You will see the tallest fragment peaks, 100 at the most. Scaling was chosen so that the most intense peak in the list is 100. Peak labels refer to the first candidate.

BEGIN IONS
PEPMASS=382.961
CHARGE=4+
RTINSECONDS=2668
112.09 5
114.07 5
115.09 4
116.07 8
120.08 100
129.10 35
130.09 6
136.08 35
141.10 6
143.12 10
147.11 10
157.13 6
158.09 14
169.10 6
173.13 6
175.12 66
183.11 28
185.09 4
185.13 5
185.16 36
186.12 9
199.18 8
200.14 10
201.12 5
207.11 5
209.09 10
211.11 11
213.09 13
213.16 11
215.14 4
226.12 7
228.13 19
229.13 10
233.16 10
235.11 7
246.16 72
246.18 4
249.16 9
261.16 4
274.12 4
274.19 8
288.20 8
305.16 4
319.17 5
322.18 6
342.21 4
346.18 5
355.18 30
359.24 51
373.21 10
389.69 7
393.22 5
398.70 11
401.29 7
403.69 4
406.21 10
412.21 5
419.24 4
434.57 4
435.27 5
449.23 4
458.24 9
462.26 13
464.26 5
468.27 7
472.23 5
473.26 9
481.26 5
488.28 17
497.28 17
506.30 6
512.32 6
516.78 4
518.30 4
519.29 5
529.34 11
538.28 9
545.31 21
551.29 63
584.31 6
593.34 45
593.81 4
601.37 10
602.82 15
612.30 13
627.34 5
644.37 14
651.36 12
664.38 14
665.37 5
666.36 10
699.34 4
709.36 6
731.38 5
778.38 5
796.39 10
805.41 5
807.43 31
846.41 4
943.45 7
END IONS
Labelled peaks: 120.08 = immonium F, 246.16 = y2, 175.12 = y1, 359.24 = y3, 593.34 = y5, 545.31 = y9++, 228.13 = b2, 497.28 = internal-PDKR, 602.82 = y10++, 158.09 = y1-NH3, 213.09 = internal-PD, 211.11 = b2-NH3, 200.14 = a2, 229.13 = y2-NH3, 233.16 = internal-FL-CO, 235.11 = internal-SF, 709.36 = internal-PDKRPN(deam), 157.13 = internal-LA-CO, 506.30 = y4, 346.18 = y6-NH3++, 185.13 = internal-LA, 207.11 = internal-SF-CO, 112.09 = immonium R-NH3, 481.26 = y8++, 805.41 = y7, 185.09 = internal-PD-CO, 342.21 = y3-NH3, 434.57 = y11+++, 593.81 = y10-H2O++, 261.16 = internal-FL
Ranking: {"LNPDKRPN(deam)SFLAR": 0.98}
Intensity explained: 43%
Backbone bonds with an ion: 10 of 12
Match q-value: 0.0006
Stretches of unproven order: L1-N2, P7-N8

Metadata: Cleavage enzyme: trypsin. Mass spectrometer: Q Exactive Plus. Fragmentation method: HCD.